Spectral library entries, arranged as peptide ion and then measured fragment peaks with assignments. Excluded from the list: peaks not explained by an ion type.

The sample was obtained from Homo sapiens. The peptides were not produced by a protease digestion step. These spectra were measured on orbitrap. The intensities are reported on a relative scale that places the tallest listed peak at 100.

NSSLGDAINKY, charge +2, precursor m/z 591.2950
(84.082, 17) immonium K-17
(86.097, 100) immonium L/I
(88.040, 9) immonium D
(136.076, 37) immonium Y
(173.128, 7) int(SL-28)
(174.088, 22) a(2)
(182.082, 22) y(1)
(201.124, 6) int(SL)
(202.083, 35) b(2)
(243.146, 21) int(NK)
(271.104, 18) b(3)-18
(272.089, 6) b(3)-17
(289.116, 6) b(3)
(310.178, 14) y(2)
(357.179, 8) int(LGDA)
(424.221, 19) y(3)
(537.310, 8) y(4)
(608.342, 11) y(5)
(780.390, 29) y(7)
(893.471, 9) y(8)
(980.508, 15) y(9)
Reliability: 99%

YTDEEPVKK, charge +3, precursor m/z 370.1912
(84.045, 8) immonium E-18
(84.082, 14) immonium K-17
(102.056, 10) immonium E
(129.103, 33) y(1)-18
(130.087, 5) y(1)-17
(136.076, 100) immonium Y
(147.113, 9) y(1)
(169.134, 6) int(PV-28)
(189.088, 8) int(TD-28)
(197.129, 8) int(PV)
(199.072, 4) int(TD-18)
(217.082, 20) int(TD)
(236.169, 6) y(4)(2+)
(237.124, 8) a(2)
(245.078, 9) int(DE)
(257.198, 3) y(2)-18
(275.209, 14) y(2)
(325.226, 8) int(PVK)
(346.126, 4) int(TDE)
(356.206, 5) y(6)-18(2+)
(374.277, 3) y(3)
(422.725, 6) y(7)(2+)
(471.332, 24) y(4)
(473.247, 3) y(8)(2+)
(582.363, 12) y(5)-18
(600.369, 5) y(5)
(711.399, 4) y(6)-18
(729.416, 11) y(6)
(844.438, 7) y(7)
Reliability: 99%